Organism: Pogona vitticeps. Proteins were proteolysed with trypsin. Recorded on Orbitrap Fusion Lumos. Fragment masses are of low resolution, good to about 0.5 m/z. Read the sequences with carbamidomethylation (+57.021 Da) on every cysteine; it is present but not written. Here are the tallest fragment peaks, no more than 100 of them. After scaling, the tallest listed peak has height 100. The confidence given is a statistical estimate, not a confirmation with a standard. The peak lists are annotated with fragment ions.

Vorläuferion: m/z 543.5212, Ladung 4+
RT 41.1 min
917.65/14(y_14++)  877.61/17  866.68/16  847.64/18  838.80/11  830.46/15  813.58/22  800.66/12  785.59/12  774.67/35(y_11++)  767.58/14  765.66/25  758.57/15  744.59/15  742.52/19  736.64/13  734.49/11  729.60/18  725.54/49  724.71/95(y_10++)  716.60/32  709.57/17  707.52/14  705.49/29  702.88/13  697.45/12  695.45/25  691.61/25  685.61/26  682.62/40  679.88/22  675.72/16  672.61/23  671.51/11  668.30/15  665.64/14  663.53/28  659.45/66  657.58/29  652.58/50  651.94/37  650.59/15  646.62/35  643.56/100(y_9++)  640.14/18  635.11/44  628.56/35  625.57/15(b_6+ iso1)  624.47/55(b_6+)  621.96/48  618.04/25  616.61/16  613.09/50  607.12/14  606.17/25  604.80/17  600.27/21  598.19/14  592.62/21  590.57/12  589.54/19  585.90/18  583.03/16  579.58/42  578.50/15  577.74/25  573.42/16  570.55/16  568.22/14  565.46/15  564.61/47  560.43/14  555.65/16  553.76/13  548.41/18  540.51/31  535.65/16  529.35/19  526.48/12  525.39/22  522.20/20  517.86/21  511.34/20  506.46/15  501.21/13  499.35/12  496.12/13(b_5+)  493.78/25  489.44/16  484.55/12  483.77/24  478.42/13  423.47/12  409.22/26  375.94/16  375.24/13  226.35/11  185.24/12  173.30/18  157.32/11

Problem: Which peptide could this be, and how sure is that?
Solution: VTHTGQVYEEYDYRRVR (prob. 0.99)

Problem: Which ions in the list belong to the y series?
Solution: y9, y10, y11 and y14.

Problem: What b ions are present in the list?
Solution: b5 and b6.